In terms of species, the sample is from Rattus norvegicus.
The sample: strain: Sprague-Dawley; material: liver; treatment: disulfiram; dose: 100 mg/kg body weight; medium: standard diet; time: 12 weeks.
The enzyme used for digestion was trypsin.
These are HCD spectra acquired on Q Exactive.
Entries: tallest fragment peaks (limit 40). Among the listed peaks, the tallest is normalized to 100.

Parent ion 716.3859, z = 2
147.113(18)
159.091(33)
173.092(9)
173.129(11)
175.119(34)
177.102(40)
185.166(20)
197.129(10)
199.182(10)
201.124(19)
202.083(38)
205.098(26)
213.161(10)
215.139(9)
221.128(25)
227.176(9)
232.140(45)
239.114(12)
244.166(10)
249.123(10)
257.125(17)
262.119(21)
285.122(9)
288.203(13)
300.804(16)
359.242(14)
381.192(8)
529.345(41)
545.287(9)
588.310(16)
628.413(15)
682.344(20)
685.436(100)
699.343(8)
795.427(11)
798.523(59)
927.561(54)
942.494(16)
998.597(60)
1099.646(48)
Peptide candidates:
* GGSMTAELGVGLALR: 0.99
Formula: C60H106N18O20S | Monoisotopic mass: 1430.7551 Da | Error: +1.5 ppm | Bond coverage: 11 of 14 | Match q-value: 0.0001 | Protein's organism: Rattus norvegicus | Observed mass: 1430.757 Da
Matched peaks:
* 175.119 = y1 +R
* 288.203 = y2 +L
* 359.242 = y3 +A
* 529.345 = y5 +GL
* 628.413 = y6 +V
* 685.436 = y7 +G
* 798.523 = y8 +L
* 927.561 = y9 +E
* 998.597 = y10 +A
* 1099.646 = y11 +T
* 202.083 = b3 +GGS
* 173.092 = int(TA)